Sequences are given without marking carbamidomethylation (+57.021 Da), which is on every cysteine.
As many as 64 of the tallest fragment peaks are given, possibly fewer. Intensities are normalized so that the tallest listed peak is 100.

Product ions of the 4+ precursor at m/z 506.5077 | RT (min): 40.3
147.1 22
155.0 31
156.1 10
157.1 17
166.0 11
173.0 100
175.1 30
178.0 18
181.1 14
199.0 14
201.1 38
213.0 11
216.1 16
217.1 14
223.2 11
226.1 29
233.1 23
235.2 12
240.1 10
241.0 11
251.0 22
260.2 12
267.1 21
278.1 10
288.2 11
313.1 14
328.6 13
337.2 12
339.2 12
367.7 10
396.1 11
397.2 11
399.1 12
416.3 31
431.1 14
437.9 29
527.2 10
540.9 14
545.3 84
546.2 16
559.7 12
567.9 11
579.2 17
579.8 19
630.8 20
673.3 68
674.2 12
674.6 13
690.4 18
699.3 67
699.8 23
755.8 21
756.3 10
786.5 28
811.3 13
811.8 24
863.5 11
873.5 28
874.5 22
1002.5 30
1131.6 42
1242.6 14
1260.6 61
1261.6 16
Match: AESPQLHEEESLKEQLR - 99%
Monoisotopic mass: 2022.0018 Da; Mass error: -0.1 ppm; Share of listed intensity explained: 53%; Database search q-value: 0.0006; Termini: one end was not made by the enzyme; Stretches of unproven order: A1-E2, S3-Q5
Assignments: y1-H2O = 157.1; a2 = 173.0; y1 = 175.1; b2 = 201.1; y2 = 288.2; y5^2+ = 337.2; y3 = 416.3; y4 = 545.3; y4 13C = 546.2; y10^2+ = 630.8; y5 = 673.3; y5 13C = 674.2; y11-H2O^2+ = 690.4; y11^2+ = 699.3; y12^2+ = 755.8; y6 = 786.5; y7 = 873.5; y8 = 1002.5; y9 = 1131.6; y10 = 1260.6; y10 13C = 1261.6

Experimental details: The peptides result from digestion with trypsin. For these spectra the fragmentation method was HCD. Expect fragment mass errors of up to 0.5 m/z.